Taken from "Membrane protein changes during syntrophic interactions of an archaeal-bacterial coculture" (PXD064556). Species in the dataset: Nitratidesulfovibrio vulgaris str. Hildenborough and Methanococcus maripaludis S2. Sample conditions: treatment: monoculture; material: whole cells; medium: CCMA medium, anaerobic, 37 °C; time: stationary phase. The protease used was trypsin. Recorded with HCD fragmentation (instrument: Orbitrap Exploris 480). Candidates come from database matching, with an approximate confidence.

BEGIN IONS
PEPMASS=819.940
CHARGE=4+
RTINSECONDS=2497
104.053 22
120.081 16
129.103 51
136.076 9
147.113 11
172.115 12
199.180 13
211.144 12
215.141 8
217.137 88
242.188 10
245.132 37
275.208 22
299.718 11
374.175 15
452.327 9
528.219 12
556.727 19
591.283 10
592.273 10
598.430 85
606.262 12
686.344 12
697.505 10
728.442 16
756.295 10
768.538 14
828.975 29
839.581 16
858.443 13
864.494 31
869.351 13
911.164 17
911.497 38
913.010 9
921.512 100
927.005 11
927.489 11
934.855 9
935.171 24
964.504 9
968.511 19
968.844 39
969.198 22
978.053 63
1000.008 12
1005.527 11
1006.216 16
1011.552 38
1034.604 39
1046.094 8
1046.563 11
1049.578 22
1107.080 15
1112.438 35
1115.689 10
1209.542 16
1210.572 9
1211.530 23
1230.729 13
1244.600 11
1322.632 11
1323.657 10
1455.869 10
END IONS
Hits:
* MLETAGEIADGVLINASNPKDFEAAVPLIKK + a sodium ion in place of a proton (+21.982 Da) (site open)	90%
Organism: Methanococcus maripaludis
Observed mass: 3275.731 Da
Identified fragments: y1 +K 147.113; y2 +K 275.208; y5 +PLI 598.430; y5²⁺ 299.718; y6 +V 697.505; y7 +A 768.538; y8 +A 839.581; y10 +FE 1115.689; y11 +D 1230.729; y13 +PK 1455.869; y13²⁺ 728.442; y15²⁺ +SN 828.975; y16²⁺ +A 864.494; y17²⁺ +N 921.512; y18²⁺ +I 978.053; y19²⁺ +L 1034.604; y26³⁺ 911.164; y27³⁺ +A 934.855; y28³⁺ +T 968.511; y29³⁺ +E 1011.552; b2 +ML 245.132; b3 +E 374.175; b12 1209.542; b13 +L 1322.632; y1-H2O 129.103; y17-NH3²⁺ 913.010; b23-H2O²⁺ 1210.572; a2 217.137; PL internal 211.144; IK internal 242.188; PLIK internal 452.327; imm(M) 104.053; imm(F) 120.081; y26³⁺ iso1 911.497; y28³⁺ iso1 968.844